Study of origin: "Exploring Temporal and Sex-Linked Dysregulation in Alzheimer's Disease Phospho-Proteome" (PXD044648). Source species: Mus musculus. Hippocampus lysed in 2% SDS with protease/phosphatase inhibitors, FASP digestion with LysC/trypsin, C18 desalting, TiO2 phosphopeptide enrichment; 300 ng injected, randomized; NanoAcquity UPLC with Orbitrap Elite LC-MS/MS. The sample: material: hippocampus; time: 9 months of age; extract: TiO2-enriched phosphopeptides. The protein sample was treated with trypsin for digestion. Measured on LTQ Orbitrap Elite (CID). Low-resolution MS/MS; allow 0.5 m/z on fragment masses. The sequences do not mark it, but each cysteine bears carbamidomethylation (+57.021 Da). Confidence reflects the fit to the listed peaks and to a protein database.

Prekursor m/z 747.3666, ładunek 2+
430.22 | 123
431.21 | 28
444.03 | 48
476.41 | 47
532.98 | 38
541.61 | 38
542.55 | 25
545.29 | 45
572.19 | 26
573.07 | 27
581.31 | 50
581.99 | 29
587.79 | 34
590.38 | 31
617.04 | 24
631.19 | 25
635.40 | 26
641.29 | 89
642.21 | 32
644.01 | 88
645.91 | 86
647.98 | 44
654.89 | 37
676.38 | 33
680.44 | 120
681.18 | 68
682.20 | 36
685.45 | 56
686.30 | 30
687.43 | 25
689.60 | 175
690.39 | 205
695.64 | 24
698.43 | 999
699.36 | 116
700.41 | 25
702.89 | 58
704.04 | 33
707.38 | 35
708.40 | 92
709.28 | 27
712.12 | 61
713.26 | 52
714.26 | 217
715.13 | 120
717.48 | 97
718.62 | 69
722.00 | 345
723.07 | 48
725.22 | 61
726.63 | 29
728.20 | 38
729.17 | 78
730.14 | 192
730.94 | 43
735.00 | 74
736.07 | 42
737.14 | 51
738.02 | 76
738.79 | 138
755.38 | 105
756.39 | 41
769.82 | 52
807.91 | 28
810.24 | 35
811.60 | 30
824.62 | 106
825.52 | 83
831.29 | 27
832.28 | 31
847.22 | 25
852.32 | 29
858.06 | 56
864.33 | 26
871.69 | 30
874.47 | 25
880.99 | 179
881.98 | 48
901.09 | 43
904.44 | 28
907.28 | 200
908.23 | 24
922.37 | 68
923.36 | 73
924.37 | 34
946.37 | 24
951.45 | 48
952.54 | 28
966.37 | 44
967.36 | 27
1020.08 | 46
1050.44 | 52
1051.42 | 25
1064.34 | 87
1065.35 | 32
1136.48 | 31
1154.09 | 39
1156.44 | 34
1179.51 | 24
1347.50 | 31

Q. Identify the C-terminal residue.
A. Lysine (K).

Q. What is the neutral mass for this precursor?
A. It is 1492.719 Da, since (m/z − 1.00728) × 2 gives that value.

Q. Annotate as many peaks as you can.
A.
ion	m/z
y4	430.22
y5	545.29
y7	755.38
y8	922.37
y9	1050.44
y10	1179.51
y12++	690.39
b4	444.03
b5	572.19
b9	1064.34
b12	1347.50
y8-H2O	904.44
y11-H2O++	645.91
b6-NH3	722.00
b9-H3PO4	966.37
b11-H3PO4	1136.48
parent-H3PO4++	698.43
y4 M+1	431.21
b6-NH3 M+1	723.07
y7 M+1	756.39
b9-H3PO4 M+1	967.36
y9 M+1	1051.42
b9 M+1	1065.35

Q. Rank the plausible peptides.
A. NAEEKS[Phospho]PLDAVLK
Est. probability: 0.99
Close rivals: none found

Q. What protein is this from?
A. Voltage-dependent N-type calcium channel subunit alpha (Cacna1b, A2AIR7), residues 406 to 418.